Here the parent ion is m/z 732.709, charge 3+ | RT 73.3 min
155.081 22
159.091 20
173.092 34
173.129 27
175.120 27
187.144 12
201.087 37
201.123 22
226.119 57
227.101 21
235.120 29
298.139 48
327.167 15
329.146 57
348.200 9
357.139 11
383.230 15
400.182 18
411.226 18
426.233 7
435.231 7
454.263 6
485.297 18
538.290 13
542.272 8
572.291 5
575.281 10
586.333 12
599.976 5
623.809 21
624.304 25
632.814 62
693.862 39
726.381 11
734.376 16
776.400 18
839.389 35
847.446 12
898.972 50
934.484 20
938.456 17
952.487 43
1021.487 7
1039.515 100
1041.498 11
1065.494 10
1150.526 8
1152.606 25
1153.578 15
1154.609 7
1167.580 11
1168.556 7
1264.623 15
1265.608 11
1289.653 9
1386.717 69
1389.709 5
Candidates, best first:
1) AEQAPEALPHLSPEALGYFR (99%)
Modified residues: none; Elemental formula: C100H150N26O30; Precursor neutral mass: 2195.105 Da
Peak labels: {"173.092": "a2+", "173.129": "internal LS-CO", "175.120": "y1+", "201.087": "b2+", "201.123": "internal LS", "227.101": "internal PE", "235.120": "internal PH", "298.139": "internal APE", "329.146": "b3+", "348.200": "internal LPH", "400.182": "b4+", "411.226": "internal PEAL", "542.272": "y4+", "693.862": "y12++", "898.972": "y16++", "934.484": "y17++", "952.487": "y8+", "1039.515": "y9+", "1152.606": "y10+", "1289.653": "y11+", "1386.717": "y12+"}

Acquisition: The sample material stems from Mus musculus. Experimental condition: material: nuclear extract; extract: GFP-trap immunoprecipitate. Cleaved with trypsin. Tandem mass spectra were obtained on Q Exactive HF-X by means of HCD fragmentation.